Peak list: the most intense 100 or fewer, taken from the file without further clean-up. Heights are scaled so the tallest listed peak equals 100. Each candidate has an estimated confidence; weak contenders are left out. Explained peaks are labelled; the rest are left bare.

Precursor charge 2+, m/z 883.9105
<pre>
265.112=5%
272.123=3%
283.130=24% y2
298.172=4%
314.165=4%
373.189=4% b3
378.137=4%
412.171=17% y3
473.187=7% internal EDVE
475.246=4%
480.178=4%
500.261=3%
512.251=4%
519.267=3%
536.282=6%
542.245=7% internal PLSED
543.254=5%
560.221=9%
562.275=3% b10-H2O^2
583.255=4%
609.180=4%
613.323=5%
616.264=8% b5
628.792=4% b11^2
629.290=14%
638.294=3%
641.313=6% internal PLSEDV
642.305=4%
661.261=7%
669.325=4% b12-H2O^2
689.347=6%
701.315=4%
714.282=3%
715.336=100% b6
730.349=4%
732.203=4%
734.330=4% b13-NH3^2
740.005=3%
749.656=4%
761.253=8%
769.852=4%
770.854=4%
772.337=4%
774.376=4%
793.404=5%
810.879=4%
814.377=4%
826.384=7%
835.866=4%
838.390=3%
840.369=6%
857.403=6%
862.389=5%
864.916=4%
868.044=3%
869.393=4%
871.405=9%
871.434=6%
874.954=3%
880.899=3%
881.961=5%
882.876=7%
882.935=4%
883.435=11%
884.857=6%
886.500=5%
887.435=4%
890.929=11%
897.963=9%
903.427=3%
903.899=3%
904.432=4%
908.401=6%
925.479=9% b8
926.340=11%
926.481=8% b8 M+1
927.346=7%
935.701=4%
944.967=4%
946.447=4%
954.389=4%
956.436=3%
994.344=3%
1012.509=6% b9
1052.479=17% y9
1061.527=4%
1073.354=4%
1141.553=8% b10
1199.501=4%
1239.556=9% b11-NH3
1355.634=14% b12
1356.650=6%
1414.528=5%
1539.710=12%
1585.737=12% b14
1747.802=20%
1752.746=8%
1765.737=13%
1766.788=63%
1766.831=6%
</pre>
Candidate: RDTENVPLSEDVETY, 99%
Mods: none; Theoretical neutral mass: 1765.8006 Da; Precursor mass error: +3.3 ppm; Intensity explained: 36%; Bond coverage: 10 of 14; Source protein: site-specific DNA-methyltransferase (adenine-specific) (CCNA_00656, A0A0H3C6A9); Position in protein: 534-548; Peptide ends: one end was not made by the enzyme

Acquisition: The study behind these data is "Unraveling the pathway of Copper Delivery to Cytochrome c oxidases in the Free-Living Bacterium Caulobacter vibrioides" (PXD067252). Source organism: Caulobacter vibrioides NA1000. Conditions of this sample: strain: NA1000; material: whole cells. Proteolysis: trypsin. Spectra were acquired on timsTOF Pro.